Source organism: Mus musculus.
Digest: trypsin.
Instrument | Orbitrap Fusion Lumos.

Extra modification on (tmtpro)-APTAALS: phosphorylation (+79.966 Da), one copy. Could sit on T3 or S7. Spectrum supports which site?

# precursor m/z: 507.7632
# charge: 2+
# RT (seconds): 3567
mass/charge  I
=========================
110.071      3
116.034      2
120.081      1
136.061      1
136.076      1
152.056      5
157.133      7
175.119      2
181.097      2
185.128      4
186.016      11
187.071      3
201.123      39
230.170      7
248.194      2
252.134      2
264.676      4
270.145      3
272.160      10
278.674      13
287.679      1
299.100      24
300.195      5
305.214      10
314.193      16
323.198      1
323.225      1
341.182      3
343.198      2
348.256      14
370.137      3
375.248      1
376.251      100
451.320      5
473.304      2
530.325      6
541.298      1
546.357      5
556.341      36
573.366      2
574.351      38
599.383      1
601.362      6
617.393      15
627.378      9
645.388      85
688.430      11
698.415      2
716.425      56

Agreement with b3+ at 574.351, b4+ at 645.388 and b5+ at 716.425 is found for S7 but not for T3. Position of the modification: S7. Written out: (tmtpro)-APTAALS(ph).

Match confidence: secure, 99%
Fragment assignments:
m/z 157.13: int. AL-CO
m/z 185.13: int. AL
m/z 186.02: y1+
m/z 201.12: y2-H3PO4+
m/z 252.13: int. PTA-H2O
m/z 270.15: int. PTA
m/z 272.16: y3-H3PO4+
m/z 299.10: y2+
m/z 305.21: intact tag
m/z 341.18: int. PTAA
m/z 343.20: y4-H3PO4+
m/z 348.26: a1+
m/z 370.14: y3+
m/z 376.25: b1+
m/z 473.30: b2+
m/z 541.30: y6-H3PO4+
m/z 546.36: a3+
m/z 556.34: b3-H2O+
m/z 574.35: b3+
m/z 617.39: a4+
m/z 627.38: b4-H2O+
m/z 645.39: b4+
m/z 688.43: a5+
m/z 698.42: b5-H2O+
m/z 716.43: b5+